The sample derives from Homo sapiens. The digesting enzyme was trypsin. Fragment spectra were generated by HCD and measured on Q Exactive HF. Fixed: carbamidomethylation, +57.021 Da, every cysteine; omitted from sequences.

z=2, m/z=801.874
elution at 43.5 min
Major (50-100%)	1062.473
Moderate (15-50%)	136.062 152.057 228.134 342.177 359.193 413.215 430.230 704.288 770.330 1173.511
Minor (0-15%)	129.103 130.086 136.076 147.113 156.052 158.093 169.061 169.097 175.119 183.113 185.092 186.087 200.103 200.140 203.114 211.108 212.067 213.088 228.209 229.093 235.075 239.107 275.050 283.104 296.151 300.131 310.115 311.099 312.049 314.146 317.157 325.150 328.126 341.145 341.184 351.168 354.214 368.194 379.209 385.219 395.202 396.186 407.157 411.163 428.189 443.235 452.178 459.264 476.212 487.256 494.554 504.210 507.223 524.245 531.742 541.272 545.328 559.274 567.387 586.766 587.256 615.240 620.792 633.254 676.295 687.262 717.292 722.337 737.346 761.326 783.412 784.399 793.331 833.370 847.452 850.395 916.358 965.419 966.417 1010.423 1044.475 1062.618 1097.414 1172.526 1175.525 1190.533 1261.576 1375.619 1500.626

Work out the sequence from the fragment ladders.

The precursor, m/z 801.874 with charge state 2+, has neutral mass 1601.733 Da.

y series | from C-terminus | start H2O + H+ (19.018):
y1 147.113: +128.095 = K
y3 359.193: +212.080 = a gap, perhaps D + P
y4 430.230: +71.037 = A
y5 559.274: +129.044 = E
y6 722.337: +163.063 = Y
y7 850.395: +128.058 = Q
y8 965.419: +115.024 = D
y9 1062.473: +97.054 = P
y10 1190.533: +128.060 = Q
y11 1261.576: +71.043 = A
y12 1375.619: +114.043 = N
Last y ion to whole peptide (MH+): 227.12 = a gap, perhaps A + R, or L/I + N, or Q + V

b ladder (N-terminus first), start = proton (1.007):
b2 228.134: +227.127 = a gap, perhaps A + R, or L/I + N, or Q + V
b3 342.177: +114.043 = N
b4 413.215: +71.038 = A
b5 541.272: +128.057 = Q
b? 1044.475: +503.203 = a gap (residues unknown)
b? 1173.511: +129.036 = E

Combined: {227.127}NAQPDQYEA{212.080}K. These steps give only the mass of each gap.

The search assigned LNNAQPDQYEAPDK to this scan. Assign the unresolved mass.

The gap of 227.127 is LN, calculated 227.127.
The gap of 212.080 is PD, calculated 212.080.
Whole peptide: calculated 1601.732 Da, measured 1601.733.

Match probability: 0.99
Identified fragments:
- y1-H2O, 129.10
- y1-NH3, 130.09
- Y immonium, 136.08
- y1, 147.11
- int(NA-CO), 158.09
- int(AP), 169.10
- int(PD-CO), 185.09
- int(NA), 186.09
- int(AQ), 200.10
- a2, 200.14
- b2-NH3, 211.11
- int(PD), 213.09
- b2, 228.13
- int(NN), 229.09
- int(NNA), 300.13
- int(NAQ), 314.15
- b3-NH3, 325.15
- int(QPD), 341.15
- y3-H2O, 341.18
- b3, 342.18
- y3, 359.19
- a4, 385.22
- b4-H2O, 395.20
- b4-NH3, 396.19
- int(DQY), 407.16
- b4, 413.22
- int(NNAQ), 428.19
- y4, 430.23
- int(PDQY), 504.21
- b5-NH3, 524.25
- y9^2, 531.74
- b5, 541.27
- y5, 559.27
- y10-H2O^2, 586.77
- y10-NH3^2, 587.26
- int(PDQYE), 633.25
- int(PDQYEA), 704.29
- y6, 722.34
- y7-NH3, 833.37
- y7, 850.40
- y8, 965.42
- y8 isotope, 966.42
- b9, 1044.48
- y9, 1062.47
- y10-H2O, 1172.53
- b10, 1173.51
- y10, 1190.53
- y11, 1261.58
- y12, 1375.62